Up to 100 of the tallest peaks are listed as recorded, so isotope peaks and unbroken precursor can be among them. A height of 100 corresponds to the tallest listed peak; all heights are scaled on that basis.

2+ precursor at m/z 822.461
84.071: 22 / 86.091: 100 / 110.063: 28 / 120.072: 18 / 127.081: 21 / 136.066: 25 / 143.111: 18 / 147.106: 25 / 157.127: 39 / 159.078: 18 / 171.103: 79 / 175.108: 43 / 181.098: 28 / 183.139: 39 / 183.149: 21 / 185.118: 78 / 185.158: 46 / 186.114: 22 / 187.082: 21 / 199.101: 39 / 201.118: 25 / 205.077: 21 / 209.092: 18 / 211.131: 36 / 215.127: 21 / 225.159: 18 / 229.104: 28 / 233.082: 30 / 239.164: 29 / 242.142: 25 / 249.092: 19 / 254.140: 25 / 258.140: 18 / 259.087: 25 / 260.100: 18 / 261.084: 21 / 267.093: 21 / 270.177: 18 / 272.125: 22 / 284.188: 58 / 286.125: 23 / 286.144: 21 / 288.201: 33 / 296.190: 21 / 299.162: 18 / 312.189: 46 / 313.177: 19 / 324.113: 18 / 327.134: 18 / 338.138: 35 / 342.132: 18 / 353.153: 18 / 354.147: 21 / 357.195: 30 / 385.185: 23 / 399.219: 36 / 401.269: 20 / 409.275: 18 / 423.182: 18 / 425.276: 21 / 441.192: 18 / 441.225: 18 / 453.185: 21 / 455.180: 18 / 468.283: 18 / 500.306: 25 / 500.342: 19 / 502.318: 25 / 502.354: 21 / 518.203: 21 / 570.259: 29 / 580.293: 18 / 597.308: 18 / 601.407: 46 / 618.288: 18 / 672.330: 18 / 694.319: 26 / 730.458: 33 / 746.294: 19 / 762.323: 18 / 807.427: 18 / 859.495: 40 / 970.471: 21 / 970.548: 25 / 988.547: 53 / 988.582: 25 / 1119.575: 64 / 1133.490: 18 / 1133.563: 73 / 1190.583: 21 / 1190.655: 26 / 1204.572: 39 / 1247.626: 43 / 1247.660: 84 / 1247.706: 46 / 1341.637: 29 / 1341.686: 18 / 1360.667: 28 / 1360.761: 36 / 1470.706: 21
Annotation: 288.201 is y2, 601.407 is y5, 730.458 is y6, 859.495 is y7, 988.547 is y8, 1119.575 is y9, 1247.626 is y11
Plausible peptides:
1. LAVIGAMEEEVTILR - 0.90
Modifications: none | Chemical formula: C72H126N18O23S | Calculated monoisotopic mass: 1642.8964 Da | Explained intensity: 11% | From protein: 5'-methylthioadenosine/S-adenosylhomocysteine nucleosidase (mtnN, O32028) | Protein positions: 3-17 | Species: Bacillus subtilis | Neutral mass: 1642.907 Da | Order not shown by the fragments: L1-I4, G5-A6, V11-I13, L14-R15

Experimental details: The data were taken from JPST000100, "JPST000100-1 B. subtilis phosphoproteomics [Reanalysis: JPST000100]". Organism(s): Bacillus subtilis. Recorded for this sample: extract: phosphopeptide enrichment. Digestion enzyme: trypsin. The mass spectrometer used for acquisition was TripleTOF 5600.